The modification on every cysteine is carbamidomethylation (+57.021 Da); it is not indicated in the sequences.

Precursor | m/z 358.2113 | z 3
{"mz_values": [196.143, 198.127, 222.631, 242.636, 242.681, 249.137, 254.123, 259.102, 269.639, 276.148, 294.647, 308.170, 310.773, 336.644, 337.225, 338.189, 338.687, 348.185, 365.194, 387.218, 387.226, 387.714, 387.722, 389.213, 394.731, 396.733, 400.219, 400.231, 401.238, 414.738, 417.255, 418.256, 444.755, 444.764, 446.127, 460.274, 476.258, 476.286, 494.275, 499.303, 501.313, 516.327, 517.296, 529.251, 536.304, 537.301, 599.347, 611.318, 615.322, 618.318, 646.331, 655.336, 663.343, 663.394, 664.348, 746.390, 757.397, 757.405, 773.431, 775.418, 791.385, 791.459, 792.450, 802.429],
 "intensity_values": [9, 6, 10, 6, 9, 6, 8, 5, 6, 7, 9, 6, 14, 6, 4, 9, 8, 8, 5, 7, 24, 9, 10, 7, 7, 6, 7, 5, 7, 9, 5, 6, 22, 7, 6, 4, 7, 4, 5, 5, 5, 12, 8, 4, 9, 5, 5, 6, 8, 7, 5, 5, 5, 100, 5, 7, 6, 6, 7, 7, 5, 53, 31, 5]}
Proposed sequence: ALPQFVNRK 0.99
Elemental formula: C49H81N15O12 | Monoisotopic mass: 1071.6189 Da | Explained intensity: 34% | Source protein: Phosphoglucomutase/phosphomannomutase (NEF87_004030, A0ABY6HW59) | Protein positions: 163-171
Marked peaks:
387.714,y6-NH3 2+
400.231,y3-NH3
417.255,y3
444.755,y7 2+
499.303,y4-NH3
516.327,y4
663.394,y5
791.459,y6

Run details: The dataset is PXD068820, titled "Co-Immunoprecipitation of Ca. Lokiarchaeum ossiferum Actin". Species sampled: Candidatus Lokiarchaeum ossiferum. Recorded for this sample: material: formaldehyde-crosslinked cell lysate; treatment: IgG beads (control); extract: immunoprecipitation, on-bead digest. Peptides were generated by digestion with trypsin. Analysis was carried out on timsTOF HT.